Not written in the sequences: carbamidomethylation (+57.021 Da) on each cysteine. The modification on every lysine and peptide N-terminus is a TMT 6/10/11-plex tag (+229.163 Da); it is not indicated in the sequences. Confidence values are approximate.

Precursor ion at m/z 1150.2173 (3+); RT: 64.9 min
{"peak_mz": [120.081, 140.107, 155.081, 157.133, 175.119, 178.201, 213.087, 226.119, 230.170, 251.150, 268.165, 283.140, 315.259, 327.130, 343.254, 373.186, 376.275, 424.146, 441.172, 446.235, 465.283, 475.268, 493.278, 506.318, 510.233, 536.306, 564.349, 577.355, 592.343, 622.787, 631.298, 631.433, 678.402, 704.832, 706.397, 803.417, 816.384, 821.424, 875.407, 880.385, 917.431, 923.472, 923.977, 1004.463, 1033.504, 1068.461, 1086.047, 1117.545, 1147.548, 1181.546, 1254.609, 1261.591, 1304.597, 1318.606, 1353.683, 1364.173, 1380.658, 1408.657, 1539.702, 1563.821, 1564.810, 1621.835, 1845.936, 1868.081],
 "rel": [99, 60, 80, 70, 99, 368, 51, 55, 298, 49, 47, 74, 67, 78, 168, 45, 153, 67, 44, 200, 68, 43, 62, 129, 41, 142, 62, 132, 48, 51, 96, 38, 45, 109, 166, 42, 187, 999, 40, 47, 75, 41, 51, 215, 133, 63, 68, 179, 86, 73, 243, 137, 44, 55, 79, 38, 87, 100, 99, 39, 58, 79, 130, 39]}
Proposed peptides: {"IYAEDPDNNFMPGAGPLVHLSTPSADM[+15.9949]STR": "confident, 99%"}
Modifications: oxidation on M27 | Elemental formula: C146[13C]4H231N38[15N]O50S2 | Precursor error: +0.7 ppm | Matched intensity: 70% | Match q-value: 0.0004 | Protein: Methylcrotonoyl-CoA carboxylase subunit alpha, mitochondrial (Mccc1, Q99MR8) | Species: Mus musculus | Measured neutral mass: 3447.630 Da | Order not fixed by the main ion series: P6-D7, P12-V18, S21-T22, P23-D26, M27-T29
Ions assigned: 821.424 b(5), 230.170 tag ion, 1254.609 y(12)-CH4SO, 1004.463 y(10)-CH4SO, 446.235 y(4)-CH4SO, 816.384 y(8)-CH4SO, 1117.545 y(11)-CH4SO, 343.254 b(1), 706.397 b(4), 1261.591 b(9), 1033.504 b(7), 577.355 b(3), 1845.936 y(19)-CH4SO, 506.318 b(2), 1408.657 b(10), 1539.702 b(11), 120.081 imm. F, 175.119 y(1), 1380.658 a(10), 1147.548 b(8), 1353.683 y(13)-CH4SO, 327.130 internal PDN, 917.431 y(9)-CH4SO, 283.140 internal PGAG, 1181.546 y(11), 315.259 a(1), 1068.461 y(10), 493.278 internal PGAGPL, 1318.606 y(12), 226.119 internal PGA, 880.385 y(8), 268.165 internal GPL, 678.402 a(4), 441.172 internal PDNN, 803.417 b(5)-H2O, 510.233 y(4), 1563.821 y(15)-CH4SO

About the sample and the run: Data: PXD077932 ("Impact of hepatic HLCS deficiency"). Source organism: Mus musculus. Experimental condition: run type: fraction series; material: liver; genotype: Hlcs floxed; time: 24 h fasted; tmt mix: eGFP-injected control and iCre-injected Hlcs liver knockout; fraction: 3. The proteins had been digested by trypsin. Acquisition: HCD on Orbitrap Fusion Lumos.